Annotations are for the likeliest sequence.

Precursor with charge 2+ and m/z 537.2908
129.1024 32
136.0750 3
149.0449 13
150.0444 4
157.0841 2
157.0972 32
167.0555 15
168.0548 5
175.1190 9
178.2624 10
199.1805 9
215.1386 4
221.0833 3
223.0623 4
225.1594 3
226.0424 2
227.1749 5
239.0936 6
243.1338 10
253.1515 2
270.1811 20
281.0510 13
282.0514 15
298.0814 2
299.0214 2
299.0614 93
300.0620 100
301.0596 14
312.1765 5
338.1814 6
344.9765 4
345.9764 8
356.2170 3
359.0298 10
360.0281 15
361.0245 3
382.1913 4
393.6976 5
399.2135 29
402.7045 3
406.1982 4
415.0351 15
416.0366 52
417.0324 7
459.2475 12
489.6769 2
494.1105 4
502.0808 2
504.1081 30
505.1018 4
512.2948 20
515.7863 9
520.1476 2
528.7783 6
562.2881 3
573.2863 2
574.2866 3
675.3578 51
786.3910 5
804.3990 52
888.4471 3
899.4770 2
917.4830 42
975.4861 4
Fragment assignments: 175.12 (y1); 312.18 (y2); 399.21 (y3); 512.29 (y4); 338.18 (y5(2+)); 804.40 (y6); 402.70 (y6(2+)); 917.48 (y7); 459.25 (y7(2+)); 157.10 (b1); 270.18 (b2); 562.29 (b4); 786.39 (y6-18); 393.70 (y6-18(2+)); 129.10 (a1); 528.78 (prec-17(2+)); 406.20 (internal-LEY); 136.08 (imm Y)
Assignment: [+43.0058]-ILEYISHR - 0.80

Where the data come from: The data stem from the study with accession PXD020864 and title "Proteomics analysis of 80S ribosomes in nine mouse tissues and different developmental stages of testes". Species: Mus musculus. Sample details: material: kidney; time: adult; extract: 80S ribosome (monosome) proteins. The sample was digested using trypsin. For these measurements the instrument was Orbitrap Fusion Lumos and fragmentation was done by HCD.